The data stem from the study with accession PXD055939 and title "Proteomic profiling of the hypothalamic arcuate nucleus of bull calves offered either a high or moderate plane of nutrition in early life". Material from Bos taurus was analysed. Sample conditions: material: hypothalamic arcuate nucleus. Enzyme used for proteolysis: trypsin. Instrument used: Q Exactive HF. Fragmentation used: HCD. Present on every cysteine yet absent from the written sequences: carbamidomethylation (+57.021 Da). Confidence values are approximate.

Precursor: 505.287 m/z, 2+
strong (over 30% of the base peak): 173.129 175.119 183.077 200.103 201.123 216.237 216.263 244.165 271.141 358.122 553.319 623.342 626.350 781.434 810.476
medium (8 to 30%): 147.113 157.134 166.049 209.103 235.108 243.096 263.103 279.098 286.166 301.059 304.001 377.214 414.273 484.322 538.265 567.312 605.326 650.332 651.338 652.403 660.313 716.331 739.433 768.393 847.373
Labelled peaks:
626.350,y6
200.103,b2
271.141,b3
810.476,y8
244.165,y2
183.077,b2-NH3
147.113,y1
739.433,y7
414.273,y4
Top candidate: AQALPN(+0.98)GLPK
Est. probability: 98%
Calculated monoisotopic mass: 1008.5604 Da; Share of listed intensity explained: 36%; Bonds covered: 6 of 9; Species: Bos taurus; Neutral mass: 1008.559 Da